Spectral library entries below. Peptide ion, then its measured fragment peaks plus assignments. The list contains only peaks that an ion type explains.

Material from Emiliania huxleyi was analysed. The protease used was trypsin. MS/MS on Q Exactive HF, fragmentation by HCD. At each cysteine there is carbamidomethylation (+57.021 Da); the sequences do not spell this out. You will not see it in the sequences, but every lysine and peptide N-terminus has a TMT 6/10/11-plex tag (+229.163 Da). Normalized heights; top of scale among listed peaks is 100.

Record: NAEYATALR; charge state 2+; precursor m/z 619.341
112.087 | 3 (imm R-NH3)
136.076 | 10 (imm Y)
157.108 | 2 (y1-H2O)
158.093 | 15 (y1-NH3)
175.119 | 45 (y1)
230.170 | 100 (intact tag)
271.176 | 6 (y2-NH3)
288.203 | 3 (y2)
316.218 | 5 (a1)
344.213 | 13 (b1)
387.255 | 4 (a2)
415.250 | 8 (b2)
516.298 | 3 (a3)
544.293 | 20 (b3)
694.389 | 4 (y6)
707.356 | 10 (b4)
778.394 | 6 (b5)
861.428 | 5 (b6-H2O)
879.438 | 5 (b6)
894.468 | 3 (y8)
932.468 | 3 (b7-H2O)
950.479 | 2 (b7)
Probability: 0.99

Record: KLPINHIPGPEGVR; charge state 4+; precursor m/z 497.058
110.072 | 100 (imm H)
155.082 | 9 (internal PG)
158.093 | 6 (y1-NH3)
175.119 | 24 (y1)
199.108 | 4 (internal PE-CO)
227.103 | 4 (internal PE)
230.170 | 39 (intact tag)
279.156 | 9 (y5++)
284.124 | 6 (internal GPE)
294.218 | 11 (b1++)
325.188 | 4 (internal PIN)
331.209 | 18 (y3)
350.760 | 31 (b2++)
356.193 | 6 (y7++)
381.177 | 4 (internal PGPE)
399.286 | 10 (b3++)
455.828 | 29 (b4++)
460.252 | 4 (y4)
512.850 | 90 (b5++)
557.305 | 11 (y5)
572.866 | 3 (b6-NH3++)
581.380 | 11 (b6++)
587.429 | 10 (b1)
614.326 | 19 (y6)
700.513 | 7 (b2)
711.379 | 32 (y7)
1024.693 | 10 (b5)
Probability: 0.99

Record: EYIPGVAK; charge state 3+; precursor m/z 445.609
136.076 | 5 (imm Y)
155.082 | 30 (internal PG)
157.097 | 3 (internal GV)
230.171 | 100 (intact tag)
254.150 | 7 (internal PGV)
331.218 | 14 (a1)
350.732 | 2 (y5++)
359.213 | 44 (b1)
376.276 | 52 (y1)
447.313 | 58 (y2)
494.282 | 15 (a2)
522.277 | 45 (b2)
546.382 | 8 (y3)
603.404 | 14 (y4)
607.366 | 8 (a3)
635.361 | 20 (b3)
789.435 | 4 (b5)
Probability: 0.99

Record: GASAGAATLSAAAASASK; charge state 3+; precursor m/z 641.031
230.170 | 100 (intact tag)
376.276 | 46 (y1)
463.308 | 24 (y2)
534.345 | 10 (y3)
573.320 | 12 (b5)
621.377 | 13 (y4)
644.357 | 17 (b6)
692.415 | 5 (y5)
715.394 | 14 (b7)
798.431 | 9 (b8-H2O)
816.441 | 5 (b8)
Probability: 0.99